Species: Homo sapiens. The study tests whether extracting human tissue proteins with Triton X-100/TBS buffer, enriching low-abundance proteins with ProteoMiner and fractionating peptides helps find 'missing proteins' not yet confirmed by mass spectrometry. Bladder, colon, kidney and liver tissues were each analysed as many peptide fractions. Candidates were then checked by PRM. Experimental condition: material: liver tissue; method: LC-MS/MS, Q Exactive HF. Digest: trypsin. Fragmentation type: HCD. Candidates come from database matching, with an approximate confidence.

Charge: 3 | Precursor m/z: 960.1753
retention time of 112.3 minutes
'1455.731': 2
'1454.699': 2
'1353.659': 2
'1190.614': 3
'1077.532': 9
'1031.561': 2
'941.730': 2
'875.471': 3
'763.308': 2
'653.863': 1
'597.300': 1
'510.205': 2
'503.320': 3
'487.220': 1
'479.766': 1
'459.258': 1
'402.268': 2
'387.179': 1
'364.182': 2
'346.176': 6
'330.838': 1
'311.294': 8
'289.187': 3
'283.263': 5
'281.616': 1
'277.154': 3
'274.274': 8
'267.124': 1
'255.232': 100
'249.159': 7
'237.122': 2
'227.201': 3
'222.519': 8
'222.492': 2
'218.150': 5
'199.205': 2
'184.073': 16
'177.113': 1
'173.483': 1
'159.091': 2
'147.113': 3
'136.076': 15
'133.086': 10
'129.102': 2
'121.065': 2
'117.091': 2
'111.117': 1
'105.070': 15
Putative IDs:
1) YLSLVGQVYSTLVTYISDWWTLAAK with an M+1 precursor - probable
Modified residues: none; Molecular formula: C138H205N29O38; Explained intensity: 25%; Bond coverage: 11 of 24; Protein's organism: Homo sapiens; Observed mass: 2877.504 Da (M+1 peak); Residues whose order the peaks leave open: Y1-L2, L4-T14, S17-D18
Labelled peaks:
immonium Y: 136.076
y9: 1077.532
a2: 249.159
b3-H2O: 346.176
y2: 218.150
y3: 289.187
y10: 1190.614
y5: 503.320
b2: 277.154
y7: 875.471
y1: 147.113
y4: 402.268
immonium W: 159.091
y11: 1353.659
b3: 364.182
y1-H2O: 129.102
b4-H2O: 459.258